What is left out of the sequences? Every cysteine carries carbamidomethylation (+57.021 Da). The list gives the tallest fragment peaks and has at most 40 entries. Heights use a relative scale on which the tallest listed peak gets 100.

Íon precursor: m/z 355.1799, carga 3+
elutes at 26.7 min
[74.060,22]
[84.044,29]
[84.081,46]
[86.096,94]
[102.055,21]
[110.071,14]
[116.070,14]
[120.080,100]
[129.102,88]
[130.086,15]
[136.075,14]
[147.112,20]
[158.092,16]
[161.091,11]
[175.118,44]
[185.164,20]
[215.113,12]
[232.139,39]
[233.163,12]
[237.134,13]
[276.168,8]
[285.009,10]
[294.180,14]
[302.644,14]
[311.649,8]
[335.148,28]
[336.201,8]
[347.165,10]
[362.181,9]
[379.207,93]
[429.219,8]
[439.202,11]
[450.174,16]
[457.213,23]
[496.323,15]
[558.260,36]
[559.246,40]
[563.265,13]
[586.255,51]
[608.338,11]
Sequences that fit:
#1 ERGNEVFGR (confidence 0.99)
Mods: none
Chemical formula: C44H70N16O15
Calculated monoisotopic mass: 1062.5207 Da
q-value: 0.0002
Protein: peptidylprolyl isomerase (MEDL_14787, A0A8S3QSY8)
Protein positions: 372-380
Neutral mass: 1062.518 Da
Order not fixed by the main ion series: E1-N4
Fragment assignments:
| m/z | ion |
|---|---|
| 175.12 | y1 |
| 232.14 | y2 |
| 379.21 | y3 |
| 457.21 | b4 |
| 586.26 | b5 |
| 158.09 | y1-NH3 |
| 215.11 | y2-NH3 |
| 362.18 | y3-NH3 |
| 439.20 | b4-H2O |
| 102.06 | a1 |
| 429.22 | a4 |
| 558.26 | a5 |
| 84.04 | immonium E-H2O |
| 120.08 | immonium F |

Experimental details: Sample organism: Mytilus edulis. Sample conditions: material: digestive gland mitochondria; extract: phosphoprotein enrichment; treatment: hypoxia-reoxygenation (10 min anoxia, 15 min reoxygenation). Proteins were subjected to digestion with trypsin. MS instrument: Q Exactive.